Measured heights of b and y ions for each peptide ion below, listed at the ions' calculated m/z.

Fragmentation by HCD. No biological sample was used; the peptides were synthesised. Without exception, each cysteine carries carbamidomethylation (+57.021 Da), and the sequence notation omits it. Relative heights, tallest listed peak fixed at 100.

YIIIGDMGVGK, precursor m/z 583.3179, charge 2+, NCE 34
147.113 8 y1
204.134 27 y2
277.155 100 b2
303.203 14 y3
360.224 28 y4
388.702 1 y8²⁺
390.239 18 b3
491.265 38 y5
606.292 10 y6
663.313 98 y7
776.397 80 y8
889.481 97 y9
1002.565 5 y10

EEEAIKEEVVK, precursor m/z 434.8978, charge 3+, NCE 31
147.113 100 y1
173.128 37 y3²⁺
246.181 38 y2
259.092 14 b2
302.171 6 y5²⁺
345.250 15 y3
350.679 1 b6²⁺
366.219 59 y6²⁺
422.761 48 y7²⁺
458.279 37 y8²⁺
474.292 8 y4
522.800 28 y9²⁺
529.256 3 b9²⁺
572.256 1 b5
587.322 6 y10²⁺
603.335 44 y5
700.351 3 b6
731.430 30 y6
829.394 3 b7

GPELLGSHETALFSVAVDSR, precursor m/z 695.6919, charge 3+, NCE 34
155.081 24 b2
175.119 23 y1
262.151 100 y2
284.124 29 b3
377.178 17 y3
397.208 11 b4
476.246 30 y4
510.292 8 b5
511.251 4 b10²⁺
546.770 9 b11²⁺
547.283 92 y5
646.352 41 y6
716.365 8 y13²⁺
720.362 7 b14²⁺
733.384 87 y7
788.392 6 y15²⁺
791.405 10 b8
844.934 7 y16²⁺
880.452 65 y8
901.476 6 y17²⁺
920.447 4 b9
965.997 6 y18²⁺
993.536 15 y9
1021.495 7 b10
1064.573 13 y10
1092.532 47 b11
1165.621 16 y11
1205.616 35 b12
1294.664 9 y12
1352.684 7 b13

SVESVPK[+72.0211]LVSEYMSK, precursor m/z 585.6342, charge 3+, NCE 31
147.113 35 y1
187.108 84 b2
234.145 34 y2
316.150 29 b3
365.185 18 y3
400.213 33 b7²⁺
403.182 22 b4
502.251 5 b5
528.249 49 y4
627.326 69 y10²⁺
657.291 29 y5
744.323 100 y6
799.420 6 b7
843.392 62 y7
912.504 7 b8
956.476 33 y8
1156.592 5 y9
1253.645 40 y10

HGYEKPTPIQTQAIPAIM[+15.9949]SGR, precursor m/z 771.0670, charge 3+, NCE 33
175.119 10 y1
195.088 15 b2
358.151 9 b3
374.195 22 y7²⁺
407.198 4 b7²⁺
487.194 13 b4
579.292 6 y5
615.289 7 b5
690.849 15 b12²⁺
726.367 14 b13²⁺
747.382 100 y7
813.389 8 b7
860.466 16 y8
931.503 22 y9
1023.526 5 b9
1059.562 6 y10
1160.609 19 y11

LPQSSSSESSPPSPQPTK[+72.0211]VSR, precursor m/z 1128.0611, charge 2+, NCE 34
175.119 17 y1
262.151 9 y2
426.235 8 b4
633.346 20 y11²⁺
759.436 26 y6
984.547 32 y8
1071.579 9 y9
1168.632 21 y10
1265.685 100 y11
1352.717 21 y12
1439.749 17 y13
1568.792 8 y14
1655.823 11 y15
1829.888 9 y17
1916.920 11 y18